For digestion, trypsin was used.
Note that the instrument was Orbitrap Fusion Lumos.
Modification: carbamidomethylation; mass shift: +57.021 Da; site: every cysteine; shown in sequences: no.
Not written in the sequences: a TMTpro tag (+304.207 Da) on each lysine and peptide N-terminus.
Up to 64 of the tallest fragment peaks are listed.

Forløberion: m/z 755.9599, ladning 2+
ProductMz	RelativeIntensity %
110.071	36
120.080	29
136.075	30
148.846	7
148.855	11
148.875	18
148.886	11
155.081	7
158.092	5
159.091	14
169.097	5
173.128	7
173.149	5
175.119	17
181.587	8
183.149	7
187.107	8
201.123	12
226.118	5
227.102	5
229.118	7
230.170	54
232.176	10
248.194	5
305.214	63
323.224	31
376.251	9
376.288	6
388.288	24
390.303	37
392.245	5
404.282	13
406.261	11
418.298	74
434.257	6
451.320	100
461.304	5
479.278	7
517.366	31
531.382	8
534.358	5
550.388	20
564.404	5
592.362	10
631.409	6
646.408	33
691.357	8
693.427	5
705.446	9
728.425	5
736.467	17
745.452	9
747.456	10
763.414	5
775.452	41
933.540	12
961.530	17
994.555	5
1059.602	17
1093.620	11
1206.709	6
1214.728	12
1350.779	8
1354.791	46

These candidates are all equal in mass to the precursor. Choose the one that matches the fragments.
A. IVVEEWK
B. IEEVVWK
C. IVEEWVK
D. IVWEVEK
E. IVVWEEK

Which one? C, IVEEWVK. Tally of matched b and y ions: 5 for A, 5 for B, 10 for C, 5 for D and 5 for E.

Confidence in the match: 0.99
Marked peaks:
| m/z | ion |
|---|---|
| 159.09 | Imm-W |
| 305.21 | tag ion |
| 390.30 | a1 |
| 418.30 | b1 |
| 451.32 | y1 |
| 517.37 | b2 |
| 550.39 | y2 |
| 646.41 | b3 |
| 736.47 | y3 |
| 747.46 | a4 |
| 775.45 | b4 |
| 933.54 | a5 |
| 961.53 | b5 |
| 994.56 | y5 |
| 1093.62 | y6 |